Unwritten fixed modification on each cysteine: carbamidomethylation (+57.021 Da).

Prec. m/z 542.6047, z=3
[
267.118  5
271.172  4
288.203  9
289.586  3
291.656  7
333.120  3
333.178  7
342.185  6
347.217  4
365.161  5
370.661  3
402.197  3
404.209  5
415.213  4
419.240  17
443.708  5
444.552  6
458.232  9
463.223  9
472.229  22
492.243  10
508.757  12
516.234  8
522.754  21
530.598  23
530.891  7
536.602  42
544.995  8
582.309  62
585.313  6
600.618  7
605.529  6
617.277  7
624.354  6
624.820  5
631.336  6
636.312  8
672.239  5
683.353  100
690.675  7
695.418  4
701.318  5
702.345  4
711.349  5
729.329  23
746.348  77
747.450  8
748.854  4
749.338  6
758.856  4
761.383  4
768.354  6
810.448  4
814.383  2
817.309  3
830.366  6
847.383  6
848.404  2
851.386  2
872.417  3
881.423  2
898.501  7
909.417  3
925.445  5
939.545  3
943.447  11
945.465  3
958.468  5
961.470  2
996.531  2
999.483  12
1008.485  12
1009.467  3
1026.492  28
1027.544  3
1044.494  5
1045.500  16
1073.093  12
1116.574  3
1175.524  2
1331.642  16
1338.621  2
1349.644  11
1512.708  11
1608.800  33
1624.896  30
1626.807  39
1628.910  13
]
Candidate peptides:
#1 LYHEADK[hydroxyisobutyryl]TYMLR [0.90]
PTMs: hydroxyisobutyrylation on K7; Error: +0.2 ppm; Backbone bonds with an ion: 7 of 11; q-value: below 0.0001; Protein: TIP41-like protein (Tiprl, Q8BH58); Protein's organism: Mus musculus
Fragment matches:
m/z 288.20: y2
m/z 419.24: y3
m/z 582.31: y4
m/z 291.66: y4^2
m/z 683.35: y5
m/z 342.19: y5^2
m/z 1349.64: y10
m/z 1512.71: y11
m/z 729.33: b6
m/z 365.16: b6^2
m/z 943.45: b7
m/z 472.23: b7^2
m/z 1044.49: b8
m/z 522.75: b8^2
m/z 1338.62: b10
m/z 271.17: y2-NH3
m/z 333.18: y5-H2O^2
m/z 1331.64: y10-H2O
m/z 925.45: b7-H2O
m/z 463.22: b7-H2O^2
m/z 1026.49: b8-H2O
m/z 536.60: parent-H2O^3

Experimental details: The sample comes from Mus musculus. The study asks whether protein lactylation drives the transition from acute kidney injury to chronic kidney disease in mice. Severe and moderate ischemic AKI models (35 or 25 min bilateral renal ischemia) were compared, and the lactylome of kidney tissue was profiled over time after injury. Sample details: material: kidney. Peptides were generated by digestion with trypsin. The mass spectrometer was timsTOF Pro. Where isotope peaks gave a fragment's charge, it was converted to its singly charged m/z.